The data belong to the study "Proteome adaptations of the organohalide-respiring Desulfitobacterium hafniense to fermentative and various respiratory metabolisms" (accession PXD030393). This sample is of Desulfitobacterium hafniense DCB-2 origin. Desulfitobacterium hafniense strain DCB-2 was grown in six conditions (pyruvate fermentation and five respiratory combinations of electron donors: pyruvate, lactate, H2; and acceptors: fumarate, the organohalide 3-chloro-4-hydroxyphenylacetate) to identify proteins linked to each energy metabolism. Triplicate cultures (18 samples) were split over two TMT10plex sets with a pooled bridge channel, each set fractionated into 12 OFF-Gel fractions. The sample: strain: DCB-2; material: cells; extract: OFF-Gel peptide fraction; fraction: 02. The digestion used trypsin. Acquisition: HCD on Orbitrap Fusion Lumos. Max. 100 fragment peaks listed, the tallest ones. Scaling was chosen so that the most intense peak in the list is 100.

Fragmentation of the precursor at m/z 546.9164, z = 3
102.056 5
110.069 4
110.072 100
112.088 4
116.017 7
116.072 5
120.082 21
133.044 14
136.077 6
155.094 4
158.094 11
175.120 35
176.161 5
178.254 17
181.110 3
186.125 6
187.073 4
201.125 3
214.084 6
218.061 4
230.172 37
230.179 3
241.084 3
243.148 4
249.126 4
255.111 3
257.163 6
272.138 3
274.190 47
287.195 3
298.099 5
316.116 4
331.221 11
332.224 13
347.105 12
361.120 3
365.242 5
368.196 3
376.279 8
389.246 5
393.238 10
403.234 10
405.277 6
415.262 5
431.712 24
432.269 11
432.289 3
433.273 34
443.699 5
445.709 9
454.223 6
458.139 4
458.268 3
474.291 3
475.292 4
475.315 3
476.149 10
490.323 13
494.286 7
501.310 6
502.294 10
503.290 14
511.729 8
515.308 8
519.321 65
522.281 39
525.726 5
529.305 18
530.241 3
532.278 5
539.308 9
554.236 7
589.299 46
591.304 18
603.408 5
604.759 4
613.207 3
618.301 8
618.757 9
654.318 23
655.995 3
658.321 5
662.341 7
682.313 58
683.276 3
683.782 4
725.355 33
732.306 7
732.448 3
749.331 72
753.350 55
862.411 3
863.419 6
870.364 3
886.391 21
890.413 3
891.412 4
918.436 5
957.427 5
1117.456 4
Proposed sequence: (+229.16)-YEC(+57.02)AHC(+57.02)GEEVR [high]
Mods: a TMT 6/10/11-plex tag on the N-terminus, carbamidomethylation on C3 and carbamidomethylation on C6; Formula: C64[13C]4H104N19[15N]O23S2; Intensity explained: 61%; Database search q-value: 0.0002; Protein's organism: Desulfitobacterium hafniense; Measured neutral mass: 1637.727 Da; Stretches of unproven order: none
What each peak is: 102.056 [immonium E]; 110.072 [immonium H]; 112.088 [immonium R-NH3]; 133.044 [immonium C(cam)]; 136.077 [immonium Y]; 158.094 [y1-NH3]; 175.120 [y1]; 187.073 [GE internal]; 218.061 [C(+57.02)G internal]; 230.172 [whole tag]; 257.163 [y2-NH3]; 274.190 [y2]; 298.099 [HC(+57.02) internal]; 316.116 [GEE internal]; 347.105 [C(+57.02)GE internal]; 361.120 [EC(+57.02)A internal]; 365.242 [a1]; 393.238 [b1]; 403.234 [y3]; 443.699 [y7^2+]; 445.709 [b5^2+]; 476.149 [C(+57.02)GEE internal]; 494.286 [a2]; 522.281 [b2]; 525.726 [b6^2+]; 532.278 [y4]; 554.236 [b7^2+]; 589.299 [y5]; 618.757 [b8^2+]; 654.318 [a3]; 682.313 [b3]; 683.276 [b9^2+]; 683.782 [b9^2+ isotope]; 725.355 [a4]; 732.306 [y6-NH3]; 749.331 [y6]; 753.350 [b4]; 862.411 [a5]; 886.391 [y7]; 890.413 [b5]; 957.427 [y8]; 1117.456 [y9]